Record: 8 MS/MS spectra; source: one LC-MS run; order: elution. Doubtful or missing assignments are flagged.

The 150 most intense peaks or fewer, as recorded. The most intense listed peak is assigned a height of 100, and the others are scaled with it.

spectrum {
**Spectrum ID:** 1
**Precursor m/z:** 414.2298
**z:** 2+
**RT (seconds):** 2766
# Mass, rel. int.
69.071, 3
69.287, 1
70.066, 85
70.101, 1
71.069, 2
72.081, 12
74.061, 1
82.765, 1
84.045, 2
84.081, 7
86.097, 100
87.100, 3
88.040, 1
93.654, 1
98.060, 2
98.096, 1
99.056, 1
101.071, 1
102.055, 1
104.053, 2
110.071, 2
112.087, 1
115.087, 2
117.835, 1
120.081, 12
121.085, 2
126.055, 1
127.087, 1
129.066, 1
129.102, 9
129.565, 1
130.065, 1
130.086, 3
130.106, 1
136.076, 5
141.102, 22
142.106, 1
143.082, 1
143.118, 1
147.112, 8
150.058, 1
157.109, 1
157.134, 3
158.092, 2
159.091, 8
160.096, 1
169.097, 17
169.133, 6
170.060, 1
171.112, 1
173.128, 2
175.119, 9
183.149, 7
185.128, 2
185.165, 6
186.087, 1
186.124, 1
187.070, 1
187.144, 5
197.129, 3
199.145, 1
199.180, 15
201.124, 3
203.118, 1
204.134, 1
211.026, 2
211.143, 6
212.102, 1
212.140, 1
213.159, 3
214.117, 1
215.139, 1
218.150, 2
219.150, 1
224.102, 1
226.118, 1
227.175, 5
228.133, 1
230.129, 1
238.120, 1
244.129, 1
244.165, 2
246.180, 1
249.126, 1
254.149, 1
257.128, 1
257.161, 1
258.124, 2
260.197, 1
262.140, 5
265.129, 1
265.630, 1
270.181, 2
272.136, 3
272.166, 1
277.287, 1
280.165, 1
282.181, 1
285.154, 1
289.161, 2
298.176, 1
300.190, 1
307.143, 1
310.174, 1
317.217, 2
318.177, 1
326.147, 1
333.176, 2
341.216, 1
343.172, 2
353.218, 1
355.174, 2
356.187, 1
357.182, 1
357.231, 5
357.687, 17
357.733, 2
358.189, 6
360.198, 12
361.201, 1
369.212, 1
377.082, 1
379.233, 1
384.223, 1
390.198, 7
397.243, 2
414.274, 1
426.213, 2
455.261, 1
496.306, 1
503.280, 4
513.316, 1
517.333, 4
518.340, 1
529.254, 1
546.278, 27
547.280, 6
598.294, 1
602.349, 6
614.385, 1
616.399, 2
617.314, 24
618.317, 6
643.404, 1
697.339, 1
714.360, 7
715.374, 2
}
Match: IPAWANR (95%)
Modified residues: none
Matched peaks:
ion	m/z
Imm-P	70.066
Imm-P isotope	71.069
Imm-L/I	86.097
Imm-L/I isotope	87.100
Imm-R-NH3	112.087
internal-PA-CO	141.102
internal-PA-CO isotope	142.106
y(1)-H2O	157.109
y(1)-NH3	158.092
Imm-W	159.091
Imm-W isotope	160.096
internal-PA	169.097
y(1)	175.119
a(2)	183.149
internal-AN	186.087
b(2)	211.143
internal-AW-CO	230.129
internal-AW	258.124
y(4)-NH3++	265.129
y(4)-NH3++ isotope	265.630
y(2)-NH3	272.136
b(3)	282.181
y(2)	289.161
y(3)-NH3	343.172
internal-PAW	355.174
y(6)++	357.687
y(6)++ isotope	358.189
y(3)	360.198
y(3) isotope	361.201
internal-PAWA	426.213
y(4)-NH3	529.254
y(4)	546.278
y(4) isotope	547.280
y(5)	617.314
y(5) isotope	618.317
y(6)-NH3	697.339

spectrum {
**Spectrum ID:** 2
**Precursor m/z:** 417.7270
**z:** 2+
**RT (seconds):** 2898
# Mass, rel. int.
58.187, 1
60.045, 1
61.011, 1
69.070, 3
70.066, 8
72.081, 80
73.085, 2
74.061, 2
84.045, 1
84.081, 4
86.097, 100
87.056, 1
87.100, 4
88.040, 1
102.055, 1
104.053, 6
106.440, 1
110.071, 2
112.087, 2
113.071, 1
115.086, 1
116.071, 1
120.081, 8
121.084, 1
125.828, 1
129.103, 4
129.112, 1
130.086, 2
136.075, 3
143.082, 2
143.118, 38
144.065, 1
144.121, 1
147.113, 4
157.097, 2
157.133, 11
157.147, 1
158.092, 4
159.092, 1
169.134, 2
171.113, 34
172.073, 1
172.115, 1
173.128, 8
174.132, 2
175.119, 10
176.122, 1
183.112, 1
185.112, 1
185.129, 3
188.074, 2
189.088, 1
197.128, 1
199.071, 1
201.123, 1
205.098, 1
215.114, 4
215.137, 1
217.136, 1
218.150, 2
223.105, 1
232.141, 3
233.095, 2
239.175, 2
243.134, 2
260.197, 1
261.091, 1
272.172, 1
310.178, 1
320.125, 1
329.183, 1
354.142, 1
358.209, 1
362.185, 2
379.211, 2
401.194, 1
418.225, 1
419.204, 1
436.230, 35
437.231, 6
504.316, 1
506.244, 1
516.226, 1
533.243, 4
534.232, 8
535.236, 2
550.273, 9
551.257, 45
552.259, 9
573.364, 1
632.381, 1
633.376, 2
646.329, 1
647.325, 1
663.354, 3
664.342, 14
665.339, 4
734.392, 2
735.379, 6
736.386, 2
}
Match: VALDFGGR (90%)
Modified residues: none
Matched peaks:
ion	m/z
Imm-V	72.081
Imm-V isotope	73.085
Imm-L/I	86.097
Imm-L/I isotope	87.100
Imm-D	88.040
Imm-R-NH3	112.087
Imm-F	120.081
Imm-F isotope	121.084
Imm-R	129.112
a(2)	143.118
a(2) isotope	144.121
internal-AL-CO	157.133
y(1)-NH3	158.092
b(2)	171.113
b(2) isotope	172.115
y(1)	175.119
y(1) isotope	176.122
internal-AL	185.129
internal-FG	205.098
y(2)-NH3	215.114
y(2)	232.141
internal-DFG	320.125
y(4)	436.230
y(4) isotope	437.231
y(5)-H2O	533.243
y(5)-NH3	534.232
y(5)-NH3 isotope	535.236
y(5)	551.257
y(5) isotope	552.259
y(6)-H2O	646.329
y(6)	664.342
y(6) isotope	665.339
y(7)	735.379
y(7) isotope	736.386

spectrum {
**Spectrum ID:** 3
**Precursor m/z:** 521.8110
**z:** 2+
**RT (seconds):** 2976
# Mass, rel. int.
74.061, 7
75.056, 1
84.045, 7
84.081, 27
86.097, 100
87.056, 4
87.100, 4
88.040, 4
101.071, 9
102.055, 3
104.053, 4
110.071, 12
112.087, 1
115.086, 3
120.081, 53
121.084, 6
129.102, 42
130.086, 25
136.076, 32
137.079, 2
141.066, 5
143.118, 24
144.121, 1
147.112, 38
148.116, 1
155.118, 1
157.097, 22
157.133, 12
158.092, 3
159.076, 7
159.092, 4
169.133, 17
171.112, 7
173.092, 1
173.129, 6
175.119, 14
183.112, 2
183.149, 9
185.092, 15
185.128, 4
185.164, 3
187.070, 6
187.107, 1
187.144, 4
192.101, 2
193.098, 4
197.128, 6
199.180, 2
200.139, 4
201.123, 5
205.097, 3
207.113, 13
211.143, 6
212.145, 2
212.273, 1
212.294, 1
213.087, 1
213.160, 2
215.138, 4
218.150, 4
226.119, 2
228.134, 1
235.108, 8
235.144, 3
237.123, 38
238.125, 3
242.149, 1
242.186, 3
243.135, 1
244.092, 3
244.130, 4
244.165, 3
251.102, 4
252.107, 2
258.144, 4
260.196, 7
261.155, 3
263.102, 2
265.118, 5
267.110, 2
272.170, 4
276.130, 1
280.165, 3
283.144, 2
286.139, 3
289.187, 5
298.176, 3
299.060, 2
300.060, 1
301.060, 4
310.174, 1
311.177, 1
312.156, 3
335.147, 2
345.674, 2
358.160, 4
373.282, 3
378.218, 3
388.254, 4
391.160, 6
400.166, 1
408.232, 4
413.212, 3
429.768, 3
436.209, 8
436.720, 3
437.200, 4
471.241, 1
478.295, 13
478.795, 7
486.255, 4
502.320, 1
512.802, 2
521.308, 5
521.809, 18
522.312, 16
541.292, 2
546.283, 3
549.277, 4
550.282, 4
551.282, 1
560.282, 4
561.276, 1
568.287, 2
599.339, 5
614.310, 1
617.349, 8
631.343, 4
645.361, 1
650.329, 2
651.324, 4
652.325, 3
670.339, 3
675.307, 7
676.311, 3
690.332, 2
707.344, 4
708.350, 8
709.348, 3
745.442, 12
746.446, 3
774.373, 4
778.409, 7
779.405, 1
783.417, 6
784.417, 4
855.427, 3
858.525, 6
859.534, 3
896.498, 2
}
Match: SPLKDELLK (95%)
Modified residues: none
Matched peaks:
ion	m/z
Imm-E-H2O	84.045
Imm-K-NH3	84.081
Imm-L/I	86.097
Imm-L/I isotope	87.100
Imm-D	88.040
Imm-E	102.055
y(1)-H2O	129.102
y(1)-NH3	130.086
y(1)	147.112
y(1) isotope	148.116
a(2)	157.097
b(2)	185.092
y(2)-H2O	242.186
y(2)	260.196
b(3)-H2O	280.165
b(3)	298.176
internal-DEL	358.160
y(3)	373.282
y(7)++	429.768
internal-DELL	471.241
y(8)++	478.295
y(8)++ isotope	478.795
internal-LKDE	486.255
y(4)	502.320
prec-H2O++	512.802
prec++	521.809
prec++ isotope	522.312
b(5)	541.292
y(5)-H2O	599.339
y(5)	617.349
b(6)	670.339
y(6)	745.442
y(6) isotope	746.446
b(7)	783.417
b(7) isotope	784.417
y(7)	858.525
y(7) isotope	859.534

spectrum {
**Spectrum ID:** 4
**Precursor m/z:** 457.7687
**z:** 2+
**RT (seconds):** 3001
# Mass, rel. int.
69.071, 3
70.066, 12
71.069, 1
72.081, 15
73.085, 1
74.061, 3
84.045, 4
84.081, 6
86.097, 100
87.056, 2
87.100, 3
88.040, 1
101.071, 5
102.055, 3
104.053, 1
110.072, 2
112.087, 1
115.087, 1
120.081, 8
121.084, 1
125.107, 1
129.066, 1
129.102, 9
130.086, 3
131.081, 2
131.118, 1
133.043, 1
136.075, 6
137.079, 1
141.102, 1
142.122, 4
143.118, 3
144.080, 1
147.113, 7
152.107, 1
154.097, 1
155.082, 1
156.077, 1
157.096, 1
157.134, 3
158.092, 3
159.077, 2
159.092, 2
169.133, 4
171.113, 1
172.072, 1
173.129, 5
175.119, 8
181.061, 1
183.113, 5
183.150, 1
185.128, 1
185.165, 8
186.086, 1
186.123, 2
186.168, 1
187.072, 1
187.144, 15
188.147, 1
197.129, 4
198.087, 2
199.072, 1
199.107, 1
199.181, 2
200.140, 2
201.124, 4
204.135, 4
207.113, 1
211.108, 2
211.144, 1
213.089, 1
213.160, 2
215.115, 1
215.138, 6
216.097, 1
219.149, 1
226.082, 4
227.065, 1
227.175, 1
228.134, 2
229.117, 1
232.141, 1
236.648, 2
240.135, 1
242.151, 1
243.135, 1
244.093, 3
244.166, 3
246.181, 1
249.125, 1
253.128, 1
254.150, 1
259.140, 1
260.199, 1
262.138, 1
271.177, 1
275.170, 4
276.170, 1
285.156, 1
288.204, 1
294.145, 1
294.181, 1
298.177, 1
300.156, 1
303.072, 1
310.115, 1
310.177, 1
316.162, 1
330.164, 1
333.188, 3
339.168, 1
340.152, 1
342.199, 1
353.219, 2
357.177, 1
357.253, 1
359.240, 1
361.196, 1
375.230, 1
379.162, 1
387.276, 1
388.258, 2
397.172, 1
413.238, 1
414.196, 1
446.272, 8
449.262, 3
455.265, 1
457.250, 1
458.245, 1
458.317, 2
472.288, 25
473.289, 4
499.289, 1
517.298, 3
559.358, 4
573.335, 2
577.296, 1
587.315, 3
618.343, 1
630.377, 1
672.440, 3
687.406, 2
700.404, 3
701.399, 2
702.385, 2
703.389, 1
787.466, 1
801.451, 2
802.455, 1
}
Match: ITIDPVTR (65%)
Matched peaks:
ion	m/z
Imm-P	70.066
Imm-P isotope	71.069
Imm-V	72.081
Imm-V isotope	73.085
Imm-T	74.061
Imm-L/I	86.097
Imm-L/I isotope	87.100
Imm-D	88.040
Imm-R-NH3	112.087
y(1)-NH3	158.092
internal-VT-CO	173.129
y(1)	175.119
internal-VT-H2O	183.113
a(2)	187.144
a(2) isotope	188.147
b(2)-H2O	197.129
internal-VT	201.124
b(2)	215.138
y(4)-NH3++	228.134
internal-ID	229.117
y(4)++	236.648
y(2)-NH3	259.140
y(2)	276.170
y(5)-H2O++	285.156
internal-PVT	298.177
internal-TID	330.164
y(4)-NH3	455.265
y(4)	472.288
y(4) isotope	473.289
y(5)	587.315
y(6)	700.404
y(7)	801.451
y(7) isotope	802.455

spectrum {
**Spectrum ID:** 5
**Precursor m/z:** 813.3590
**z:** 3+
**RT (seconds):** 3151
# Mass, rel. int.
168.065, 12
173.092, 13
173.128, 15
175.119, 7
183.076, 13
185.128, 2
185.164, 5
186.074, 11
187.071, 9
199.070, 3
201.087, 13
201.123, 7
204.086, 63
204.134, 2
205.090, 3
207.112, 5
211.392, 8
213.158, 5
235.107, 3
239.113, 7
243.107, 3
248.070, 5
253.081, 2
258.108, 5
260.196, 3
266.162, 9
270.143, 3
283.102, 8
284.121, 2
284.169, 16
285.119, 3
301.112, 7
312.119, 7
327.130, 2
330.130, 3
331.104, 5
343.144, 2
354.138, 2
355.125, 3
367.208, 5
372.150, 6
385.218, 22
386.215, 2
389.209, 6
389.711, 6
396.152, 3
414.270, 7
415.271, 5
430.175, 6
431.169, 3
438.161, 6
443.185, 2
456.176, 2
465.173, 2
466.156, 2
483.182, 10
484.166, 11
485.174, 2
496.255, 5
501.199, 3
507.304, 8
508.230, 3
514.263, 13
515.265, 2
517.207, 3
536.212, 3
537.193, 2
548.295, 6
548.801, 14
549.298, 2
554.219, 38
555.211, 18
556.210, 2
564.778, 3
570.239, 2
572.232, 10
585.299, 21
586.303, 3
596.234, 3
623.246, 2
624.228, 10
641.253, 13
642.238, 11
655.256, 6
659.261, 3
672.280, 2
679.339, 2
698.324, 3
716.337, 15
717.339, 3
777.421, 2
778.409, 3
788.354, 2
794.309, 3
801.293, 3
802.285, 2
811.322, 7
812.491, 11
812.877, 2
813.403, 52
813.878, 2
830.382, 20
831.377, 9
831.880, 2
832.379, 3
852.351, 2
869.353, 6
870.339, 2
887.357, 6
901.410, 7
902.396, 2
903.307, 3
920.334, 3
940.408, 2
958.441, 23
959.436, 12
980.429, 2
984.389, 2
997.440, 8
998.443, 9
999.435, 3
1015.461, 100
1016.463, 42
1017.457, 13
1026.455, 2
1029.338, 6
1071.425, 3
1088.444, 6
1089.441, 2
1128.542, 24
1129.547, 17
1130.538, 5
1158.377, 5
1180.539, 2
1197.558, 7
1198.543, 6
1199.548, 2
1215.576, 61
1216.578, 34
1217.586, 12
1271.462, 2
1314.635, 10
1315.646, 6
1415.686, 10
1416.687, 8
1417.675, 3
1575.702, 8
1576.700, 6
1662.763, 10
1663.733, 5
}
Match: no confident match

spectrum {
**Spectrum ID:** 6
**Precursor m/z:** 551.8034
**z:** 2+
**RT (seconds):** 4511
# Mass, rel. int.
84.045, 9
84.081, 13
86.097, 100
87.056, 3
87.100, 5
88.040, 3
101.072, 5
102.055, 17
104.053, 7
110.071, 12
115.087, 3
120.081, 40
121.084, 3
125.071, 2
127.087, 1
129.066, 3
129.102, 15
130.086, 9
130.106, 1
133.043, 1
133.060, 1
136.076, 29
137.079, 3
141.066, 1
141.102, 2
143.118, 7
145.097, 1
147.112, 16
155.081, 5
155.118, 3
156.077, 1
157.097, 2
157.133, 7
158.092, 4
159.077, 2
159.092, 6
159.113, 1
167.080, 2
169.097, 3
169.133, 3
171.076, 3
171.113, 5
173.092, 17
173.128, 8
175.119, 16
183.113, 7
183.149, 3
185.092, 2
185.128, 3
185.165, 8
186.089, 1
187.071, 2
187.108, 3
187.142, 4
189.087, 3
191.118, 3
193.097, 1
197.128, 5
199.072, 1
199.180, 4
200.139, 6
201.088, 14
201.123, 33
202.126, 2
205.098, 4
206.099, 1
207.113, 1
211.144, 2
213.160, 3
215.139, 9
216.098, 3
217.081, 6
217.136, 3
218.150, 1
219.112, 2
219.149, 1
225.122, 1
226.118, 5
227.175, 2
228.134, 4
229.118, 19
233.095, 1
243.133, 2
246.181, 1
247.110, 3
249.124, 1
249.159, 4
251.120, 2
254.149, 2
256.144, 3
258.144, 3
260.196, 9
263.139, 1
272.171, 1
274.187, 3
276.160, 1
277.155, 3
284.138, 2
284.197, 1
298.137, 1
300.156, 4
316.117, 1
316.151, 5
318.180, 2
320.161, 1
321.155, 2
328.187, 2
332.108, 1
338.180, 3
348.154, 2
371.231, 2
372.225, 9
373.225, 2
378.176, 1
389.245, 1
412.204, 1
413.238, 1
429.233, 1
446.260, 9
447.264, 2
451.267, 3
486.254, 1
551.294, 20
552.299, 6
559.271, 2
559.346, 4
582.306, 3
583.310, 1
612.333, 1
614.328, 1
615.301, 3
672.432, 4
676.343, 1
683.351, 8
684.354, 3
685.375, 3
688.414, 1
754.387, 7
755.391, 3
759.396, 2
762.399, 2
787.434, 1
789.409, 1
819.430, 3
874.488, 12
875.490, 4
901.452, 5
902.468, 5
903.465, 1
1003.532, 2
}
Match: VESDLLGELK (98%)
Modified residues: none
Matched peaks:
ion	m/z
Imm-E-H2O	84.045
Imm-K-NH3	84.081
Imm-L/I	86.097
Imm-L/I isotope	87.100
Imm-D	88.040
Imm-E	102.055
y(1)-H2O	129.102
y(1)-NH3	130.086
y(1)-H2O isotope	130.106
y(1)	147.112
a(2)	201.123
a(2) isotope	202.126
b(2)	229.118
y(2)	260.196
internal-LLG	284.197
b(3)-H2O	298.137
internal-LGE	300.156
b(3)	316.151
internal-ESD	332.108
y(3)-H2O	371.231
internal-LLGE	413.238
y(4)-NH3	429.233
y(4)	446.260
y(4) isotope	447.264
y(5)	559.346
y(6)	672.432
y(8)	874.488
y(8) isotope	875.490
y(9)	1003.532

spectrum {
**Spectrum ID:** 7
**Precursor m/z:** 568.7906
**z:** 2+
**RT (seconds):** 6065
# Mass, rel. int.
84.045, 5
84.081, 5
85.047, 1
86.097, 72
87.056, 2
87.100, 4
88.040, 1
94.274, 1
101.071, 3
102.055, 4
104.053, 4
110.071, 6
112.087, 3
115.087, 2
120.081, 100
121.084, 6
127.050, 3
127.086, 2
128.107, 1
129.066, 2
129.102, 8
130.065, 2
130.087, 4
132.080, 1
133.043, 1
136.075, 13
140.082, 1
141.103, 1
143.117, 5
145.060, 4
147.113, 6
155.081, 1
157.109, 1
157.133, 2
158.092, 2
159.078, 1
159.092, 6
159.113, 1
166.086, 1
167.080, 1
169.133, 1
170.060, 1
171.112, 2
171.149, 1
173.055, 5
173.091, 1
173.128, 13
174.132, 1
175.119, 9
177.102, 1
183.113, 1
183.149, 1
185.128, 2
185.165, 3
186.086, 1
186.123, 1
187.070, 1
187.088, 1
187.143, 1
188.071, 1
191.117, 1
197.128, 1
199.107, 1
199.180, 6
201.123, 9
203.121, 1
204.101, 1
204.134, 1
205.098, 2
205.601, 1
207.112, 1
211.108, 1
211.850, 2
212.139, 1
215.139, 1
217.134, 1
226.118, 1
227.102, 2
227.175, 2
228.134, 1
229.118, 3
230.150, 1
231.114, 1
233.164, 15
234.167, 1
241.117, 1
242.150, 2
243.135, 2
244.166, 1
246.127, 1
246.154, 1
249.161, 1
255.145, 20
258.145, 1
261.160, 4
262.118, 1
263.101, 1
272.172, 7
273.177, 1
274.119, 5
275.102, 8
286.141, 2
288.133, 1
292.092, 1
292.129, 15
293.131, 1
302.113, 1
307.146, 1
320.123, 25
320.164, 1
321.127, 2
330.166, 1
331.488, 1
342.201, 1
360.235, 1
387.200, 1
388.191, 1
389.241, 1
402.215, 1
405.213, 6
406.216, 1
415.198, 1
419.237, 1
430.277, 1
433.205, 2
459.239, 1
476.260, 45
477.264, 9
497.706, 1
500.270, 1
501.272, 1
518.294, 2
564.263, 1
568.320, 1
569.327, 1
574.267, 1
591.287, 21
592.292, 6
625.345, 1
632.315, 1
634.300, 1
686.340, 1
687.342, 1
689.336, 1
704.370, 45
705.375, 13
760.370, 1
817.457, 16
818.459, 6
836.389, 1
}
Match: no confident match

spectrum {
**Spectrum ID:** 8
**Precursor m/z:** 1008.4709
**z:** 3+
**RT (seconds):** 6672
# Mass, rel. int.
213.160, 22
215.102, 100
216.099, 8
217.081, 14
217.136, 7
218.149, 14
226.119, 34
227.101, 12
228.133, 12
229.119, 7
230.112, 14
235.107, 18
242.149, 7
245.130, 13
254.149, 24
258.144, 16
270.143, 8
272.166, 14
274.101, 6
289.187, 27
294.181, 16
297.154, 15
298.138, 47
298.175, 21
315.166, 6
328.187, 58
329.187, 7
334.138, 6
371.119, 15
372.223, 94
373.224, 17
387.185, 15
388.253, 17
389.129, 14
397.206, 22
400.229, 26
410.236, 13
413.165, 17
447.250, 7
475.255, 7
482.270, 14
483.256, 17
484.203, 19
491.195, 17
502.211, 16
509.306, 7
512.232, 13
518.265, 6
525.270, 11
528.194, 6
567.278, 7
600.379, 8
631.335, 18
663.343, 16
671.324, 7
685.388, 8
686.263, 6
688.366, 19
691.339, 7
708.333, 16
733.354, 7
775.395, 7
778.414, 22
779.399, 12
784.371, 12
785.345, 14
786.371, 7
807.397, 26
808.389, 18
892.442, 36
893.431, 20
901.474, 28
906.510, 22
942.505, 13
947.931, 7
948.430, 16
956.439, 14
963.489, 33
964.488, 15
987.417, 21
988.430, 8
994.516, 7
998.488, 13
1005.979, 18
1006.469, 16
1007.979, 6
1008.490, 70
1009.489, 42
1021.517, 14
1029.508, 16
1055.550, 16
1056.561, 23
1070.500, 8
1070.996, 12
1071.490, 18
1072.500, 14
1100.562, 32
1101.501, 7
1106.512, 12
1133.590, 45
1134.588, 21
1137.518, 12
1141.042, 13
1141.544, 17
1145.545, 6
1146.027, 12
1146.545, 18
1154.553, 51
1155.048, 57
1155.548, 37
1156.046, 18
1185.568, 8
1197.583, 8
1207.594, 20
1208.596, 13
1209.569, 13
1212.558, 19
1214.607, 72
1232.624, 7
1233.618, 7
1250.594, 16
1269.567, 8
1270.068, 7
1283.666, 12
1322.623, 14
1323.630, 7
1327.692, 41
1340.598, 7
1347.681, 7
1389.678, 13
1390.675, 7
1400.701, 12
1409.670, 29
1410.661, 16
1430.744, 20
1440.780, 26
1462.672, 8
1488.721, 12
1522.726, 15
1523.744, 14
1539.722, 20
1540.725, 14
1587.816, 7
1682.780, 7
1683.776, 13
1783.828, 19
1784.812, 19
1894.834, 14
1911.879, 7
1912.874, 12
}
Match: no confident match

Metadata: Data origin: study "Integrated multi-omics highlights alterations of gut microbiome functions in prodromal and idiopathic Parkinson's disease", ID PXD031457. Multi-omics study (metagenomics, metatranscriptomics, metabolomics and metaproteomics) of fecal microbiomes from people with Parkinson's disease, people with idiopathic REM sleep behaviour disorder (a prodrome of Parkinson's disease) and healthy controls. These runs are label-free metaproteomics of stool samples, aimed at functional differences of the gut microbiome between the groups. Sample details: organism: human gut metagenome; material: feces. For digestion, trypsin was used. Mass spectrometer: Q Exactive HF.